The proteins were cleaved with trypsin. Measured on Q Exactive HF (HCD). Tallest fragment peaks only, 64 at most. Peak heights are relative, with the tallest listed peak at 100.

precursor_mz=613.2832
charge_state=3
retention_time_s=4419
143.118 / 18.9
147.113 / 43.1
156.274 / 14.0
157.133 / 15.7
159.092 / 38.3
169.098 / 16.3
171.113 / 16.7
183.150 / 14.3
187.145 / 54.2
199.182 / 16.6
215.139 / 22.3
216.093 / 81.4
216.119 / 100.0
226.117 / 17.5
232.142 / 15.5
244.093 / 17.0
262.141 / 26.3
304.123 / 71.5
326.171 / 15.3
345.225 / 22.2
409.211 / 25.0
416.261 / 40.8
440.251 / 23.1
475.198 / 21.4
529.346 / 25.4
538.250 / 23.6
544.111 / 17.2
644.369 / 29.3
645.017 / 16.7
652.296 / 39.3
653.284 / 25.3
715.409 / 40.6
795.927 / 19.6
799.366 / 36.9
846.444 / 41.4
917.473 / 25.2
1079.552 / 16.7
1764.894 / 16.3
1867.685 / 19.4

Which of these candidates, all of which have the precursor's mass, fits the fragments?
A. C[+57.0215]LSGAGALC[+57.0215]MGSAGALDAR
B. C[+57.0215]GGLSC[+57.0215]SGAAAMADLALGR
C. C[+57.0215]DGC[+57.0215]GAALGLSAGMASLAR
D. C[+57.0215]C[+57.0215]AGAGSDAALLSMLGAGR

B.

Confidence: 0.99
Annotated peaks:
232.142,y2
345.225,y3
416.261,y4
529.346,y5
644.369,y6
715.409,y7
846.444,y8
917.473,y9
475.198,b5